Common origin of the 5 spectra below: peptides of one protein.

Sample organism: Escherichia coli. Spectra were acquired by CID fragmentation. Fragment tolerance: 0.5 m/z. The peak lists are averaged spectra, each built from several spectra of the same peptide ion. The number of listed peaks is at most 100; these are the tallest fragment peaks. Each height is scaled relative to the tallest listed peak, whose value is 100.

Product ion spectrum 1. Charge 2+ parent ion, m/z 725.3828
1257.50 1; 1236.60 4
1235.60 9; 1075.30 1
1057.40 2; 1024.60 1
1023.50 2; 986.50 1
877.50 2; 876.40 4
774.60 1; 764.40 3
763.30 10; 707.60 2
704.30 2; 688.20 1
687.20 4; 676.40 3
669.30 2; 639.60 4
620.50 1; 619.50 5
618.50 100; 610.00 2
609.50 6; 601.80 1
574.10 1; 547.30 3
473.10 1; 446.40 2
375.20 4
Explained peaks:
ion	m/z
y3	375.20
y4	446.40
y5	547.30
y6	676.40
y7	763.30
y8	876.40
y11	1235.60
y11^2+	618.50
b6	687.20
y11-18^2+	609.50
b6 iso1	688.20
y7 iso1	764.40
y8 iso1	877.50
y11 iso1	1236.60
Top candidate: TLPDFISETASIR
Confidence: confident

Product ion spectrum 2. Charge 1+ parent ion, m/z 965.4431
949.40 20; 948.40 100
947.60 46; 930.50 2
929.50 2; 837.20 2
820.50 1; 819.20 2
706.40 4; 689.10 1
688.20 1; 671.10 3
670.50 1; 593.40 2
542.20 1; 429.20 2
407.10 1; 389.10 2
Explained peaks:
ion	m/z
y6	706.40
y7	837.20
p-18	947.60
p-17	948.40
Top candidate: QMLGEEMK
Confidence: confident

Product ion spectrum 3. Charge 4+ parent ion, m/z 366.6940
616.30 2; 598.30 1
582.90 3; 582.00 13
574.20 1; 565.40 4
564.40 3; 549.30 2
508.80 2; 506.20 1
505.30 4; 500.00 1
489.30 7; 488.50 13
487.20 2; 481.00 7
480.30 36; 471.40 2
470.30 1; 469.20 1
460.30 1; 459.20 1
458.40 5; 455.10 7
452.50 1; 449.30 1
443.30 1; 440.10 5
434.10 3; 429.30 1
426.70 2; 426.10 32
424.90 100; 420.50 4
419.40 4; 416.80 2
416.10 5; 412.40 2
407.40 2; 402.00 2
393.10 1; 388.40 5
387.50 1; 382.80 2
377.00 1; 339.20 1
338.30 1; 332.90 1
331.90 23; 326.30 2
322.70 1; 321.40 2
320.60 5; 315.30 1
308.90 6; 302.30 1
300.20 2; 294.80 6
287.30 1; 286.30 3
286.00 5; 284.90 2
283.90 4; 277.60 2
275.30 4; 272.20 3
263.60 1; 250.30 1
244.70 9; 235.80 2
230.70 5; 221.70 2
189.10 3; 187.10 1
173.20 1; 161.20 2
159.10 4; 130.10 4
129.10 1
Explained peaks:
ion	m/z
y4	549.30
y5^2+	331.90
y6^2+	424.90
y8^2+	582.00
b2	189.10
b4^2+	244.70
b5	616.30
b4 or y7^2+	488.50
imm W	159.10
Top candidate: TSIWQWIHHQK
Confidence: confident

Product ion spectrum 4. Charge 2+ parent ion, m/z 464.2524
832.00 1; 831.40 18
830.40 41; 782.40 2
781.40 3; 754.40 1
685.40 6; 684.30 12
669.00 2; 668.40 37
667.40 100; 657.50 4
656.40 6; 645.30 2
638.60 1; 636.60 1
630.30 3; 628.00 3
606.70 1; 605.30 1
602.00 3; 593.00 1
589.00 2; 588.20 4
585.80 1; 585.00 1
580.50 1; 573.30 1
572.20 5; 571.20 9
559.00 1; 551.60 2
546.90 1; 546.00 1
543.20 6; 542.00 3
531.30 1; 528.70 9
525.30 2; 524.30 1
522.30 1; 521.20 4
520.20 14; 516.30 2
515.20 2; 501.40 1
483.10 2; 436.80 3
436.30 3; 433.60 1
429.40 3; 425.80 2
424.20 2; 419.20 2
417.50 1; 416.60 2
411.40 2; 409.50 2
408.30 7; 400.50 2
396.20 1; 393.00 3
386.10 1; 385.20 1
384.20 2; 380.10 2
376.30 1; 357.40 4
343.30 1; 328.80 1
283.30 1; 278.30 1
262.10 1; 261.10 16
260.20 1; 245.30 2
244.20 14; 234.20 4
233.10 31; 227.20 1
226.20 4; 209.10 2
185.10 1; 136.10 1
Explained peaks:
ion	m/z
y2	244.20
y4	520.20
y5	667.40
y6	830.40
b2	261.10
b3	408.30
b4	571.20
b5	684.30
b6	781.40
y2-18	226.20
a2	233.10
a4	543.20
a5	656.40
y4 iso1	521.20
y5 iso1	668.40
b5 iso1	685.40
b6 iso1	782.40
y6 iso1	831.40
Top candidate: PYFYLPK
Confidence: confident

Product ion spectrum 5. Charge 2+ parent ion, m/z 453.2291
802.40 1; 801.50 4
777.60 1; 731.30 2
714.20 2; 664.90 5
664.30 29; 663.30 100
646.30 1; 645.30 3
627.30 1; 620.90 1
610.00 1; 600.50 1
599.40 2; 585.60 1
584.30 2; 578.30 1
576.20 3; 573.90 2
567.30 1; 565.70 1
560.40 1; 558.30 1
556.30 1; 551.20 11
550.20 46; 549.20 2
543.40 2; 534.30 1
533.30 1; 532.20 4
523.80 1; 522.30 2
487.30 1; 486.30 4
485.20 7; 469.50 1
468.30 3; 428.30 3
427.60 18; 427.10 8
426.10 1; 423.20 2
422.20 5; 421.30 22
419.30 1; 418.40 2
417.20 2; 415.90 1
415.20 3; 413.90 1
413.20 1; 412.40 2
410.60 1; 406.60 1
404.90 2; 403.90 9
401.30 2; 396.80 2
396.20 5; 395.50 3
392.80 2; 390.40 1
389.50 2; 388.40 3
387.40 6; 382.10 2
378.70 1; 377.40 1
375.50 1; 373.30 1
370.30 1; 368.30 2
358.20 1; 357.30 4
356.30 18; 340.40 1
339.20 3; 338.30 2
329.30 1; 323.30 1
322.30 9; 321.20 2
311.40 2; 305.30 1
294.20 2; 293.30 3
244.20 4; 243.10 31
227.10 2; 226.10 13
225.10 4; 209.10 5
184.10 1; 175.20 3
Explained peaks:
ion	m/z
y1	175.20
y2	322.30
y3	421.30
y4	550.20
y5	663.30
y6^2+	396.20
b2	243.10
b3	356.30
b4	485.20
y4-18	532.20
y5-18	645.30
b2-18	225.10
b2-17	226.10
b3-17	339.20
b4-17	468.30
b3 iso1	357.30
y3 iso1	422.20
y4-18 iso1	533.30
y4 iso1	551.20
y5-18 iso1	646.30
y5 iso1	664.30
Top candidate: NQLEVM(+15.99)R
Confidence: confident

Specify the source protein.
Malate synthase A (aceB, P08997).

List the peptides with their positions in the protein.
TLPDFISETASIR (62-74), PYFYLPK (209-215), NQLEVMR (388-394), TSIWQWIHHQK (456-466), QMLGEEMK (481-488).

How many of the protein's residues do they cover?
9% coverage, from 46 of 533 residues.